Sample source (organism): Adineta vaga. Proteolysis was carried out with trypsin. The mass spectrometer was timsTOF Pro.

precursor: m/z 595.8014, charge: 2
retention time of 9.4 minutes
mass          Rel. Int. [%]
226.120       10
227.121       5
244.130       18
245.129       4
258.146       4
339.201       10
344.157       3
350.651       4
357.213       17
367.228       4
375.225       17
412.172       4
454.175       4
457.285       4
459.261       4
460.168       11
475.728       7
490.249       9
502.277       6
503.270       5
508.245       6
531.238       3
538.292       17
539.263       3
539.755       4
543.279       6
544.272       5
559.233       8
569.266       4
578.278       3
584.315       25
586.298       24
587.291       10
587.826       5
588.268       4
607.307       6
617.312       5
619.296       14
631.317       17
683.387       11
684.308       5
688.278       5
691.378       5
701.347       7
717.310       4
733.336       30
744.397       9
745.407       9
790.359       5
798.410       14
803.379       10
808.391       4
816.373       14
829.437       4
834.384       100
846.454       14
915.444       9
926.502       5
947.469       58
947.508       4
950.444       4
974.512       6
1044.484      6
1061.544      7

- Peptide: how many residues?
  The peptide is 10 residues long.

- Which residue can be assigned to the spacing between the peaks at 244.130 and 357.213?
  Measured gap 113.083 versus residue mass 113.084: a match to leucine or isoleucine (L/I).

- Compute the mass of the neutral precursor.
  In daltons, 1189.588, from (m/z − 1.00728) × 2.

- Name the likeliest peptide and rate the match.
  DKITNEDVEK, 99%

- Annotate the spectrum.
  * 834.38 = y7
* 947.47 = y8
* 733.34 = y6
* 244.13 = b2
* 357.21 = b3
* 375.23 = y3
* 538.29 = y9++
* 816.37 = b7
* 619.30 = y5
* 460.17 = int TNED
* 587.29 = prec-NH3++
* 339.20 = b3-H2O
* 226.12 = b2-H2O
* 490.25 = y4
* 915.44 = b8
* 701.35 = b6
* 1044.48 = b9
* 258.15 = y2-H2O